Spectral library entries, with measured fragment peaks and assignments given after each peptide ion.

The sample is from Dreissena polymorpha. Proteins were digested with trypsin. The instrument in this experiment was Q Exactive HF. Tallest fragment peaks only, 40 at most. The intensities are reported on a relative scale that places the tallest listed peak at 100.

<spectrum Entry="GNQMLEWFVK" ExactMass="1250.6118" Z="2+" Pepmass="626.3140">
<mass>101.071 104.053 110.072 120.081 127.050 129.102 130.086 136.076 147.113 155.045 159.092 167.082 172.072 175.119 185.165 189.099 213.199 226.082 232.112 243.134 246.181 249.160 283.104 300.130 306.160 316.130 321.120 334.153 338.146 374.174 393.249 397.119 429.215 445.189 463.197 579.329 690.353 708.373 821.455 952.495</mass>
<abundance>100 17 18 61 36 62 50 41 80 30 42 14 66 13 16 28 14 36 15 21 59 22 74 52 17 27 37 30 28 16 54 15 28 13 23 57 16 49 59 33</abundance>
<ann>"immonium Q" "immonium M" "" "immonium F" "" "y1-H2O" "y1-NH3" "" "y1" "b2-NH3" "immonium W" "" "b2" "" "" "" "" "" "" "LE internal" "y2" "" "b3-NH3" "b3" "WF-CO internal" "EW internal" "" "WF internal" "" "MLE internal" "y3" "" "LEW internal" "EWF-H2O internal" "EWF internal" "y4" "" "y5" "y6" "y7"</ann>
</spectrum>
P(correct): 99%